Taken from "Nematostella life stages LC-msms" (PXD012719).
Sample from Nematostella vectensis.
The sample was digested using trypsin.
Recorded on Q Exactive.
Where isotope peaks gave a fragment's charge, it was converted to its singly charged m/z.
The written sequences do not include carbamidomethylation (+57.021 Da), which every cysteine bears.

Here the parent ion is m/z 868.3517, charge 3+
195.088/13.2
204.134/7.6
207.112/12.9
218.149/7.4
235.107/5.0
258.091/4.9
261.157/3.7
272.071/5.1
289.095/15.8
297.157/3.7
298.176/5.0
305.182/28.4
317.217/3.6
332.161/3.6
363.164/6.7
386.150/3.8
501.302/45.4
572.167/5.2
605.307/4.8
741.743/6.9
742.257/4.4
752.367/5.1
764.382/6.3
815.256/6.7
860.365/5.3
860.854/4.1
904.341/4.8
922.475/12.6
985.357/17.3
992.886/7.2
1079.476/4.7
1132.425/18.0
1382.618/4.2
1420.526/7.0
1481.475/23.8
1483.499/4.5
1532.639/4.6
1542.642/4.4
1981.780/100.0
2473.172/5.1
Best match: YAQCVPCQCYGHSDTCDPVTGK (prob. 90%)
Modified residues: only the fixed ones
Precursor mass error: -0.5 ppm
Bond coverage: 7 of 21
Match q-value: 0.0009
Protein match: Laminin subunit gamma-1 (NEMVEDRAFT_v1g119462, A7SIF3)
Protein positions: 698-719
Species: Nematostella vectensis
Precursor neutral mass: 2602.033 Da
Order taken from the database: Y1-A2, C4-V5, P6-H12, S13-D17, P18-V19, G21-K22
Identified fragments:
195.088/13.2 "internal GH"
204.134/7.6 "y2"
207.112/12.9 "a2"
218.149/7.4 "?"
235.107/5.0 "b2"
258.091/4.9 "internal PC"
261.157/3.7 "?"
272.071/5.1 "?"
289.095/15.8 "internal QC"
297.157/3.7 "?"
298.176/5.0 "internal PVT"
305.182/28.4 "y3"
317.217/3.6 "?"
332.161/3.6 "?"
363.164/6.7 "b3"
386.150/3.8 "internal PCQ"
501.302/45.4 "y5"
572.167/5.2 "?"
605.307/4.8 "?"
741.743/6.9 "?"
742.257/4.4 "?"
752.367/5.1 "?"
764.382/6.3 "?"
815.256/6.7 "?"
860.365/5.3 "?"
860.854/4.1 "?"
904.341/4.8 "?"
922.475/12.6 "?"
985.357/17.3 "b16-18(2+)"
992.886/7.2 "?"
1079.476/4.7 "y10"
1132.425/18.0 "?"
1382.618/4.2 "?"
1420.526/7.0 "?"
1481.475/23.8 "?"
1483.499/4.5 "?"
1532.639/4.6 "?"
1542.642/4.4 "?"
1981.780/100.0 "y17"
2473.172/5.1 "?"